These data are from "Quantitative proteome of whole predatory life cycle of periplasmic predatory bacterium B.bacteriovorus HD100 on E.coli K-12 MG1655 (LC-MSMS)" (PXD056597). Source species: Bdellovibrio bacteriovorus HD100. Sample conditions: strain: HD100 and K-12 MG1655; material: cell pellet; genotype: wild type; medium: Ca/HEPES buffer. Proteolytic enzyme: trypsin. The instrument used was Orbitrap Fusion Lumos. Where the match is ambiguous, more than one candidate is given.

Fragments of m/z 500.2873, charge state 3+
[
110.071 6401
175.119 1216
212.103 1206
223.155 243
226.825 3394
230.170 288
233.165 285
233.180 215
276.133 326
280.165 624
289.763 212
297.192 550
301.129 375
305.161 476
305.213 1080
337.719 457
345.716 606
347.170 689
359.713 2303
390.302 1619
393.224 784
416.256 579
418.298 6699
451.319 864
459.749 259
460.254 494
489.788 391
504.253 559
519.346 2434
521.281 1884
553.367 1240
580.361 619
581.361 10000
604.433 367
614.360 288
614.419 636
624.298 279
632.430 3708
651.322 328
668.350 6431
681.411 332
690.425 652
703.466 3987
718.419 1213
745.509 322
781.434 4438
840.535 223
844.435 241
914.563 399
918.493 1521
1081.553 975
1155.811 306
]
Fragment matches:
m/z 175.12: y1
m/z 393.22: y3
m/z 521.28: y4
m/z 668.35: y5
m/z 781.43: y6
m/z 918.49: y7
m/z 459.75: y7^2
m/z 1081.55: y8
m/z 418.30: b1
m/z 581.36: b2
m/z 718.42: b3
m/z 359.71: b3^2
m/z 416.26: b4^2
m/z 489.79: b5^2
m/z 305.16: y2-NH3
m/z 504.25: y4-NH3
m/z 651.32: y5-NH3
m/z 390.30: a1
m/z 553.37: a2
m/z 690.43: a3
m/z 276.13: internal FQ
m/z 301.13: internal YH
m/z 347.17: internal FQA
m/z 460.25: internal LFQA
m/z 110.07: Imm-H
m/z 305.21: cleaved tag
What it could be: {"(+304.21)-IYHLFQAFR": "almost certain, 99%"}
Elemental formula: C67[13C]7H108N16[15N]2O15
Calculated mass: 1497.8417 Da
Error: -1.1 ppm
Matched intensity: 70%
Organism: Bdellovibrio bacteriovorus
Neutral mass: 1497.840 Da
Order not shown by the fragments: A7-F8